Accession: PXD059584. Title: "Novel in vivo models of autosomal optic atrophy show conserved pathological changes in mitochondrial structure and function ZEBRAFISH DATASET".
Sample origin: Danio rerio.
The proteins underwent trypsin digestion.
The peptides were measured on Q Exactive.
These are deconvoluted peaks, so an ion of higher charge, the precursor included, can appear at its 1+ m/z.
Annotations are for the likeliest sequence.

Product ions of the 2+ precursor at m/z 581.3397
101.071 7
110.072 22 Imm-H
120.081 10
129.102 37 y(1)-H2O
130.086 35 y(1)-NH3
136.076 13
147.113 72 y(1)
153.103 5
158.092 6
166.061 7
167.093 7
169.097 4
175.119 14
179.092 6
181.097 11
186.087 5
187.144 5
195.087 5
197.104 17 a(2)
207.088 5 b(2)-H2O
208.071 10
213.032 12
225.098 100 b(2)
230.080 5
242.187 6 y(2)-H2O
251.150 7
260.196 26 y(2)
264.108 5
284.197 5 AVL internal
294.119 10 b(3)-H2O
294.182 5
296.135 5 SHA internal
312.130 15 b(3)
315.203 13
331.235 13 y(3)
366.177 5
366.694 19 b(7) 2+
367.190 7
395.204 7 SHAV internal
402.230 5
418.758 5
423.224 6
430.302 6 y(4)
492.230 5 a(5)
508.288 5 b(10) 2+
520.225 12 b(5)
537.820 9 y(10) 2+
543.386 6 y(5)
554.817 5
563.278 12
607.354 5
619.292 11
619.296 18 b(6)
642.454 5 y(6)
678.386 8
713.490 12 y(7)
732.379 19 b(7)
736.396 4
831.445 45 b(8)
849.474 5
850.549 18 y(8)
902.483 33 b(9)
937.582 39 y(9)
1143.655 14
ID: SHSHAVLVALK, probability 99%
PTMs: none
Chemical formula: C52H88N16O14
Error: -1.5 ppm
Intensity explained: 71%
Protein: Proteasome subunit alpha type (psma1, Q6DGX8)
Protein positions: 40-50
Protein's organism: Danio rerio
Neutral mass: 1160.665 Da